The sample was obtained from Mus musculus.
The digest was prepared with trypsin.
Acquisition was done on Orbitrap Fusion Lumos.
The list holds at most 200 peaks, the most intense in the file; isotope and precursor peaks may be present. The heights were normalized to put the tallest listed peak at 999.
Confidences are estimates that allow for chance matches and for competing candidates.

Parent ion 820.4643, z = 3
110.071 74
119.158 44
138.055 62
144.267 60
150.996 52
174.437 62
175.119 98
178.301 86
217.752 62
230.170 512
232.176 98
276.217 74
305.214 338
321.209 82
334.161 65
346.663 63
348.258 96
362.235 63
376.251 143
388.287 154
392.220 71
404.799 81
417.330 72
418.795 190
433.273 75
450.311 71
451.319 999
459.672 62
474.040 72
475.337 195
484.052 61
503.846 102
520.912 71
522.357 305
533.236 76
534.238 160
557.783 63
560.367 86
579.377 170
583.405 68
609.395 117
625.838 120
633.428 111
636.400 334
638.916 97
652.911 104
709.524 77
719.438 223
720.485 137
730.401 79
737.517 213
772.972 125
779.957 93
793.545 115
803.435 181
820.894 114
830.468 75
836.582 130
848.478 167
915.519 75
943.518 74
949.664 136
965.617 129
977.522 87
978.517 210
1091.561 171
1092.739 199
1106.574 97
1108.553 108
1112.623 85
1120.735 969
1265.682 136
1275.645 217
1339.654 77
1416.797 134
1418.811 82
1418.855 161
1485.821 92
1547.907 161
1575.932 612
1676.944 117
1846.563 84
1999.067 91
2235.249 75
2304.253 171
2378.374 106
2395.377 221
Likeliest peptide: [TMTpro]-K[TMTpro]VLGNPSNEEM[Oxidation]NAK[TMTpro]
Est. probability: 99%
Modifications: a TMTpro tag on the N-terminus, a TMTpro tag on K1, oxidation on M11 and a TMTpro tag on K14 | Molecular formula: C87[13C]21H182N22[15N]6O33S | Monoisotopic mass: 2458.3671 Da | Backbone bonds with an ion: 13 of 13
Peaks accounted for:
- tag ion, 305.214
- y4++, 392.220
- b2++, 418.795
- y1+, 451.319
- b3++, 475.337
- b4++, 503.846
- y2+, 522.357
- b6++, 609.395
- y3+, 636.400
- b7++, 652.911
- a1+, 709.524
- y4-CH4SO+, 719.438
- b1+, 737.517
- b10-NH3++, 830.468
- b2+, 836.582
- y5-CH4SO+, 848.478
- b3+, 949.664
- y6-CH4SO+, 977.522
- y7-CH4SO+, 1091.561
- a5+, 1092.739
- b5+, 1120.735
- y9-CH4SO+, 1275.645
- y9+, 1339.654
- b8+, 1418.855
- b9+, 1547.907
- b10+, 1676.944